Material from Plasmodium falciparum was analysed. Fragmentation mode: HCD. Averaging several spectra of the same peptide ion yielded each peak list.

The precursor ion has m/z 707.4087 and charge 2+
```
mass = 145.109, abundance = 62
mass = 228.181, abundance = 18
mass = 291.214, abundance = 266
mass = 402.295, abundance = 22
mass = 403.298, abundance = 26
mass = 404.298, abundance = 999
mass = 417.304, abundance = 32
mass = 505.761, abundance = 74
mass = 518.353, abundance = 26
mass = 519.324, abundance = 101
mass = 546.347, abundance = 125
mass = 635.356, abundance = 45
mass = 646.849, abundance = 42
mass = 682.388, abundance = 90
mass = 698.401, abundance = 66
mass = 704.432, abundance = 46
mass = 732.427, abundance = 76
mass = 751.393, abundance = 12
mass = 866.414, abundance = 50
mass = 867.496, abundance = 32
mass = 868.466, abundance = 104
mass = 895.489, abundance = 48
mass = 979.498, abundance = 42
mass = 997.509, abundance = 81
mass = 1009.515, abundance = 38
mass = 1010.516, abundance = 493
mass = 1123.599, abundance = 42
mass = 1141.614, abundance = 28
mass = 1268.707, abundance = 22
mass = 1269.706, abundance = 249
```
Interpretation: [iTRAQ4plex]-K[iTRAQ4plex]EWYDLK[iTRAQ4plex] (0.99)
Modified residues: an iTRAQ 4-plex tag on the N-terminus, an iTRAQ 4-plex tag on K1 and an iTRAQ 4-plex tag on K7; Monoisotopic mass: 1412.8029 Da; Explained intensity: 84%; Bonds covered: 6 of 6; Protein match: Small ribosomal subunit protein eS1 (RPS3A, O97313); Protein positions: 27-33; Taxon: Plasmodium falciparum; Order taken from the database: none
Interpreted peaks:
```
mass = 145.109, abundance = 62, assignment = tag ion
mass = 228.181, abundance = 18, assignment = n/a
mass = 291.214, abundance = 266, assignment = y1
mass = 402.295, abundance = 22, assignment = n/a
mass = 403.298, abundance = 26, assignment = n/a
mass = 404.298, abundance = 999, assignment = y2
mass = 417.304, abundance = 32, assignment = b1
mass = 505.761, abundance = 74, assignment = b5^2
mass = 518.353, abundance = 26, assignment = a2
mass = 519.324, abundance = 101, assignment = y3
mass = 546.347, abundance = 125, assignment = b2
mass = 635.356, abundance = 45, assignment = n/a
mass = 646.849, abundance = 42, assignment = n/a
mass = 682.388, abundance = 90, assignment = y4
mass = 698.401, abundance = 66, assignment = parent-H2O^2
mass = 704.432, abundance = 46, assignment = a3
mass = 732.427, abundance = 76, assignment = b3
mass = 751.393, abundance = 12, assignment = n/a
mass = 866.414, abundance = 50, assignment = n/a
mass = 867.496, abundance = 32, assignment = a4
mass = 868.466, abundance = 104, assignment = y5
mass = 895.489, abundance = 48, assignment = b4
mass = 979.498, abundance = 42, assignment = y6-H2O
mass = 997.509, abundance = 81, assignment = y6
mass = 1009.515, abundance = 38, assignment = n/a
mass = 1010.516, abundance = 493, assignment = b5
mass = 1123.599, abundance = 42, assignment = b6
mass = 1141.614, abundance = 28, assignment = n/a
mass = 1268.707, abundance = 22, assignment = n/a
mass = 1269.706, abundance = 249, assignment = n/a
```